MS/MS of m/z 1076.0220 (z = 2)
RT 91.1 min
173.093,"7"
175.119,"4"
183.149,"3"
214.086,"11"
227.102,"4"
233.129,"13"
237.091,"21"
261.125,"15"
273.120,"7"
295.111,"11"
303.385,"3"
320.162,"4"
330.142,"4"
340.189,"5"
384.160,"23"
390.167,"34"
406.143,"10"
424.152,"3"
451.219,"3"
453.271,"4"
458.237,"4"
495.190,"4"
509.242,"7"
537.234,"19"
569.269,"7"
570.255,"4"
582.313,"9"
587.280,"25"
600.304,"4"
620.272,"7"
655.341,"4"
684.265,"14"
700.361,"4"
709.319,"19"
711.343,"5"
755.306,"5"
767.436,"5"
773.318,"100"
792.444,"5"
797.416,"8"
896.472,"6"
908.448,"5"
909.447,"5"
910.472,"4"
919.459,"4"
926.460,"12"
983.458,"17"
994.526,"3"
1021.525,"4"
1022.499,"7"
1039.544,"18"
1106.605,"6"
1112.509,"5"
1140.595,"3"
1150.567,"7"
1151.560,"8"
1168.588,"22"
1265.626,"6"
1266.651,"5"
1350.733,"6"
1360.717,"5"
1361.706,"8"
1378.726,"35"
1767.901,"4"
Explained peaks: 173.093 is y2-CH4SO+ | 227.102 is int EP | 233.129 is int PY-CO | 237.091 is y2+ | 261.125 is int PY | 273.120 is b2+ | 295.111 is int FM(ox) | 320.162 is y3-CH4SO+ | 330.142 is b3+ | 340.189 is int PEL | 384.160 is y3+ | 390.167 is int PYE | 406.143 is int EFM(ox)-H2O | 424.152 is int EFM(ox) | 453.271 is int PELL | 458.237 is b4+ | 495.190 is y4-H2O+ | 537.234 is int PYEF | 569.269 is b5-H2O+ | 570.255 is b5-NH3+ | 582.313 is int PELLE | 587.280 is b5+ | 600.304 is int PIPYE | 709.319 is y6-CH4SO+ | 755.306 is y6-H2O+ | 773.318 is y6+ | 908.448 is b8-H2O+ | 909.447 is b8-H2O+ isotope | 919.459 is y8-CH4SO+ | 926.460 is b8+ | 983.458 is y8+ | 1021.525 is b9-H2O+ | 1039.544 is b9+ | 1112.509 is y9+ | 1140.595 is a10+ | 1150.567 is b10-H2O+ | 1151.560 is b10-NH3+ | 1168.588 is b10+ | 1350.733 is a12+ | 1360.717 is b12-H2O+ | 1361.706 is b12-NH3+ | 1378.726 is b12+
Ranked matches: {"(cam)-TNGKEPELLEPIPYEFM(ox)A": 0.45}

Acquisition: Taxon: Homo sapiens. Conditions of this sample: material: anti-Flag immunoprecipitate from whole-cell lysate; extract: Flag affinity pull-down, SDS-PAGE gel bands. enzyme=trypsin. Note that the data were acquired on Q Exactive HF with HCD fragmentation.